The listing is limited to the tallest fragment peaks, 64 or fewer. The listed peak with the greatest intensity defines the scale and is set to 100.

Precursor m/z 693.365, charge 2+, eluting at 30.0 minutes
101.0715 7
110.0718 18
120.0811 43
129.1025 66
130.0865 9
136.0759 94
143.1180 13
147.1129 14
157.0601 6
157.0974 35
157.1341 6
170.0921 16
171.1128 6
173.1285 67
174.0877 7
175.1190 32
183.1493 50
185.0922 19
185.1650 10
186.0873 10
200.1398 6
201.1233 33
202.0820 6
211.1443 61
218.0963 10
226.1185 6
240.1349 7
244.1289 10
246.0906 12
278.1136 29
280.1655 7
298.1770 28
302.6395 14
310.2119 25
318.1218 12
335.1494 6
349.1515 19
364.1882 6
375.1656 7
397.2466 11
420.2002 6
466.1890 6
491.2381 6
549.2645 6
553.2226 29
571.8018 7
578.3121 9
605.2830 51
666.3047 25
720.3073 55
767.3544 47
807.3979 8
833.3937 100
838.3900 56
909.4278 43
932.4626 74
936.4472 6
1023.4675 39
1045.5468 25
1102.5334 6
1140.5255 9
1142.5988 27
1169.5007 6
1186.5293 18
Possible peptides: {"GVSPLVIDNANMR": 0.99}
Modifications: none | Elemental formula: C58H100N18O19S | Theoretical neutral mass: 1384.7133 Da | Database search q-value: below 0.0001 | Protein: 2',3'-cyclic-nucleotide 3'-phosphodiesterase (EmuJ_001200600, A0A068XUL0) | Taxon: Echinococcus multilocularis | Measured neutral mass: 1384.715 Da | Order not shown by the fragments: G1-V2, N11-M12
Ion assignments: {"y7": 833.3937, "y8": 932.4626, "a2": 129.1025, "y6": 720.3073, "y5": 605.2830, "b2": 157.0974, "y1": 175.1190, "internal-SPL": 298.1770, "y10": 1142.5988, "y9": 1045.5468, "internal-PLV": 310.2119, "internal-VSPL": 397.2466, "b3": 244.1289, "internal-SPL-H2O": 280.1655, "y10²⁺": 571.8018, "y4": 491.2381, "b3-H2O": 226.1185, "y3": 420.2002}
Probably mixed in: SLYNAATLSMC[Carbamidomethyl]R, 2+, precursor 693.83. Ions: b2 201.1233, y2 335.1494, b3 364.1882, y3 466.1890, b5 549.2645, y4 553.2226, y5 666.3047, y6 767.3544, y7 838.3900, y8 909.4278, y9 1023.4675, y10 1186.5293

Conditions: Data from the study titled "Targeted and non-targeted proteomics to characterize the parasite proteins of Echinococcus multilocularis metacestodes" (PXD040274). Organism: Echinococcus multilocularis. Recorded for this sample: material: metacestode vesicle tissue; method: nanoLC C18, Q Exactive, data-dependent label-free. The proteins had been digested by trypsin. Note that fragmentation was by HCD.